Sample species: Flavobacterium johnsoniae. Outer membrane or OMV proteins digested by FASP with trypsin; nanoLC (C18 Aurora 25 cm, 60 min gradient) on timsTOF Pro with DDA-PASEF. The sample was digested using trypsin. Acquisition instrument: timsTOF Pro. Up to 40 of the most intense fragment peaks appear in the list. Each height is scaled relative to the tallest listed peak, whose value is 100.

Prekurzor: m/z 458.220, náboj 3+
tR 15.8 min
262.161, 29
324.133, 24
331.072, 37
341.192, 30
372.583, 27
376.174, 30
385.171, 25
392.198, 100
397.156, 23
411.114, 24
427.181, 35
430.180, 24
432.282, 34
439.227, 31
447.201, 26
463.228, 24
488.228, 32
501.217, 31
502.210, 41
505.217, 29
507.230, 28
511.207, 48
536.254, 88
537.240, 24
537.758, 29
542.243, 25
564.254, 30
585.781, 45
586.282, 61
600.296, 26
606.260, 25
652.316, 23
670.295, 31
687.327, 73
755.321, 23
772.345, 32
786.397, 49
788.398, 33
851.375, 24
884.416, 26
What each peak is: 392.20 [y3] | 536.25 [y10^2] | 687.33 [y6] | 586.28 [y11^2 isotope] | 786.40 [y7] | 585.78 [y11^2] | 427.18 [int(SHAM)] | 670.30 [y6-NH3] | 447.20 [b9-NH3^2] | 600.30 [y5] | 463.23 [y4]
Best match: AMVGNNVSHAMNK (99%)
Mods: none | Molecular formula: C55H93N19O18S2 | Share of listed intensity explained: 40% | From protein: Large ribosomal subunit protein bL28 (rpmB, A5F9Z1) | Location: 12-24 | Protein's organism: Flavobacterium johnsoniae | Measured neutral mass: 1371.638 Da | Order taken from the database: A1-M2, G4-N6, M11-K13